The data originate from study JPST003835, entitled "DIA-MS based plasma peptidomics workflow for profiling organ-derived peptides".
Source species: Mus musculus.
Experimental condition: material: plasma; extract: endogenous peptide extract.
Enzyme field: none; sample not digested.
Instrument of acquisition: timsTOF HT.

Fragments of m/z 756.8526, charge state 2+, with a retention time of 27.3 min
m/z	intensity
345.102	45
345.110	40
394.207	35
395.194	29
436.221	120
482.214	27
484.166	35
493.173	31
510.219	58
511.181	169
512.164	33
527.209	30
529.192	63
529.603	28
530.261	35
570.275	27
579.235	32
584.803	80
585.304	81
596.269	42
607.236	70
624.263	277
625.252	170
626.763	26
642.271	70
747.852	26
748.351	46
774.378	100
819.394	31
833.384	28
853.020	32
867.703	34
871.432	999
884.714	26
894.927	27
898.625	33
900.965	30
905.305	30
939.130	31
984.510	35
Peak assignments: 345.102 b3, 436.221 y7^2+, 511.181 b5-H2O, 512.164 b5-NH3, 529.192 b5, 530.261 y4, 584.803 y10^2+, 585.304 y10^2+ M+1, 624.263 b6-H2O, 625.252 b6-NH3, 642.271 b6, 747.852 prec-H2O^2+, 748.351 prec-NH3^2+, 774.378 y6, 871.432 y7, 984.510 y8
Potential peptides:
#1 DDNPSLPPFERPE, very likely, 90%
PTMs: none; Formula: C66H97N17O24; Mass error: +0.9 ppm; Matched intensity: 74%; Cleavages seen: 5 of 12; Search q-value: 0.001; Source protein: Albumin (Alb, P07724); Position in protein: 131-143; Protein's organism: Mus musculus; Observed mass: 1511.691 Da; Residues the ladder does not order: D1-N3, P4-S5, P8-F9, E10-E13